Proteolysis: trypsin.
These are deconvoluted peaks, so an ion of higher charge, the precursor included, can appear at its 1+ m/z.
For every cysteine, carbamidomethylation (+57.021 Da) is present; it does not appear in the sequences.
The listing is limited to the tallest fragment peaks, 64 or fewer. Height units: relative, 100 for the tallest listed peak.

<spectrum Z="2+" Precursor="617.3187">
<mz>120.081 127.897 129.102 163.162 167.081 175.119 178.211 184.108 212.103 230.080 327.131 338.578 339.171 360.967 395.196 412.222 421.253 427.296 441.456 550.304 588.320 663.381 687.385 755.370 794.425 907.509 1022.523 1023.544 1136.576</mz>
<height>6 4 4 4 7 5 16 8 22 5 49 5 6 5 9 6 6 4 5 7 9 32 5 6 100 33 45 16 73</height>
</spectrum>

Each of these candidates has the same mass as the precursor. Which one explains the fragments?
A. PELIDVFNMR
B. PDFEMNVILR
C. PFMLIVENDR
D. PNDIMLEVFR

Candidate D: PNDIMLEVFR. Tally of matched b and y ions: 2 for A, 2 for B, 2 for C and 10 for D.

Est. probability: 99%
Annotation: 794.43: y6; 1136.58: y9; 327.13: b3; 1022.52: y8; 907.51: y7; 663.38: y5; 212.10: b2; 184.11: a2; 550.30: y4; 421.25: y3; 120.08: immonium F; 175.12: y1